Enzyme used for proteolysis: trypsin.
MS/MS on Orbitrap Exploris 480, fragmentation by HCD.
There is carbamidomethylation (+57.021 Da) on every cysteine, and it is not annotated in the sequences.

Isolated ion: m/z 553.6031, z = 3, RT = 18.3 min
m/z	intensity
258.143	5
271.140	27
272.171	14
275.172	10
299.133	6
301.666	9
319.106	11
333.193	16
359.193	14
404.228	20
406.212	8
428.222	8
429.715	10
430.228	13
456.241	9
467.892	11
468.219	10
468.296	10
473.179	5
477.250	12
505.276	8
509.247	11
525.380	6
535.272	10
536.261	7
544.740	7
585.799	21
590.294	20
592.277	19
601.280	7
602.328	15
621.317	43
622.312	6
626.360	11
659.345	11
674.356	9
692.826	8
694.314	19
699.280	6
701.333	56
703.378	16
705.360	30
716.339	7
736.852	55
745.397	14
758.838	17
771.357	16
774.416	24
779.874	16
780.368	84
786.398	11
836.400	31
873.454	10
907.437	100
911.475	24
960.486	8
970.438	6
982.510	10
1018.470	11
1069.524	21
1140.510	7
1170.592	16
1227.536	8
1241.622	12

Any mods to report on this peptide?
No reportable modification.

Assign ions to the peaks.
333.193 y2 +WK
404.228 y3 +A
590.294 y5 +GE
703.378 y6 +I
774.416 y7 +A
911.475 y8 +H
456.241 y8++
982.510 y9 +A
535.272 y10++ +S
1170.592 y11 +T
585.799 y11++
1241.622 y12 +A
621.317 y12++
701.333 y13++ +C
467.892 y13+++
736.852 y14++ +A
780.368 y15++ +S
258.143 b3 +VSA
692.826 y13-NH3++
771.357 y15-H2O++
319.106 int(SAC)

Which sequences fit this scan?
VSACATSAHAIGEAWK - 0.99